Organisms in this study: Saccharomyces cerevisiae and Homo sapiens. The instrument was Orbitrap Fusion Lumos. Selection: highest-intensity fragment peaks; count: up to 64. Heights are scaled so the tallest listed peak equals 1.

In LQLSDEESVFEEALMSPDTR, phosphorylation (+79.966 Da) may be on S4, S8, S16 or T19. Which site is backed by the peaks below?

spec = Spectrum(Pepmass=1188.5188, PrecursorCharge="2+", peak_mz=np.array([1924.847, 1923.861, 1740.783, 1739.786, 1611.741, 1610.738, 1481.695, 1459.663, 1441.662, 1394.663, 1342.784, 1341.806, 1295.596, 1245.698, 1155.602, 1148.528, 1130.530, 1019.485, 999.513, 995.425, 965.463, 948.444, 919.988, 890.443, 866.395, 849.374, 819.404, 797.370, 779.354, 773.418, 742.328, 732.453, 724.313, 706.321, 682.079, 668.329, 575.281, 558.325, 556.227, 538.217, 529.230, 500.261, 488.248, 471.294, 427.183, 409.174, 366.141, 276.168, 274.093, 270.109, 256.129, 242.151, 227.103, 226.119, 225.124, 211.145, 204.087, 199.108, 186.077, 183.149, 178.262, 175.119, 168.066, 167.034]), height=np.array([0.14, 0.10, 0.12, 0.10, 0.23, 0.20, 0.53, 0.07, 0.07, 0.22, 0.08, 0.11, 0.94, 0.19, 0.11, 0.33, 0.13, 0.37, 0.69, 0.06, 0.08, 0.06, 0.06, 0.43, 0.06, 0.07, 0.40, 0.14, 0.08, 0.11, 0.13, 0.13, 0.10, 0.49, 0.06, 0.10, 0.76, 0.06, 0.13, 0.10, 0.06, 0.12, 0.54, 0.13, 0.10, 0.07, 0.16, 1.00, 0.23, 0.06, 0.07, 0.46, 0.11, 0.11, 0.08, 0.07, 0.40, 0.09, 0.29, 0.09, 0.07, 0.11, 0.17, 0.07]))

LQLS[+79.9663]DEESVFEEALMSPDTR, modified at S4. Putting the modification on S4 matches y13 at 1481.695, y14 at 1610.738 and y15 at 1739.786; putting it on S8 does not. When tested against y5 at 575.281, y11 at 1295.596 and y13 at 1481.695, the placement at S4 holds and the placement at S16 does not. Looking at y2 at 276.168, y5 at 575.281 and y11 at 1295.596, the match is with S4, not with T19.

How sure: 99%
Peak identities: 175.119 = y1 | 225.124 = b2-17 | 242.151 = b2 | 276.168 = y2 | 488.248 = y4 | 575.281 = y5 | 668.329 = b6-98 | 706.321 = y6 | 797.370 = b7-98 | 819.404 = y7 | 890.443 = y8 | 1019.485 = y9 | 1130.530 = b10-98 | 1148.528 = y10 | 1295.596 = y11 | 1394.663 = y12 | 1459.663 = b13-98 | 1481.695 = y13 | 1610.738 = y14 | 1611.741 = y14 isotope | 1739.786 = y15 | 1740.783 = y15 isotope